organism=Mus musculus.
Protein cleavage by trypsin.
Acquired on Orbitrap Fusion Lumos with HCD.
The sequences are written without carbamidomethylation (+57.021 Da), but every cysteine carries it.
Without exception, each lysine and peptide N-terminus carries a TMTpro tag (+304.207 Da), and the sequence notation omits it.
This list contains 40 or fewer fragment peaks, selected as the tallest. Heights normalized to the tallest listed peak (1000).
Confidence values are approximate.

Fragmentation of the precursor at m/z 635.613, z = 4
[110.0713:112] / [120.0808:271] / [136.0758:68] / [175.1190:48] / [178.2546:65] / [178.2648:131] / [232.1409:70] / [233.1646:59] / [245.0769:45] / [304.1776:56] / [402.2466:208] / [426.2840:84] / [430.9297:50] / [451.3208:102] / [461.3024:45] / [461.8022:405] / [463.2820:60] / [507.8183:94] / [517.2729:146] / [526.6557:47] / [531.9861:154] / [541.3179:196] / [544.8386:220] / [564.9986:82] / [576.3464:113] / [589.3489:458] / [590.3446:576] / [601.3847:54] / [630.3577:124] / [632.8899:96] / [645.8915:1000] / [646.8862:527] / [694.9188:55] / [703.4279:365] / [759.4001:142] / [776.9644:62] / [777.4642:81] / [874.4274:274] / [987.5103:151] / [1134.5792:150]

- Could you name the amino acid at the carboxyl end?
  Arginine, R.

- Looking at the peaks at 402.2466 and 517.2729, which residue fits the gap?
  The spacing of 115.0263 matches aspartate (D), whose residue mass is 115.0269.

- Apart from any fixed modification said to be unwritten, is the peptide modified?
  No, none to report.

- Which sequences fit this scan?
  1. KNAPCILFIDEIDAVGR - 99%

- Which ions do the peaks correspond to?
  120.0808 → F immonium
175.1190 → y1
232.1409 → y2
245.0769 → internal DE
402.2466 → y4
426.2840 → b2²⁺
461.8022 → b3²⁺
517.2729 → y5
590.3446 → b5²⁺
630.3577 → y6
646.8862 → b6²⁺
694.9188 → b7-NH3²⁺
703.4279 → b7²⁺
759.4001 → y7
776.9644 → b8²⁺
777.4642 → b8²⁺ iso1
874.4274 → y8
987.5103 → y9
1134.5792 → y10

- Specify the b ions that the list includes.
  b2, b3, b5, b6, b7 and b8.

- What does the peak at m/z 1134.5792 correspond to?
  m/z 1134.5792 represents y10, namely the last 10 residues (FIDEIDAVGR), charge 1+.

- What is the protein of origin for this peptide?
  Mitochondrial inner membrane m-AAA protease component AFG3L2 (Afg3l2, Q8JZQ2), residues 397 to 413.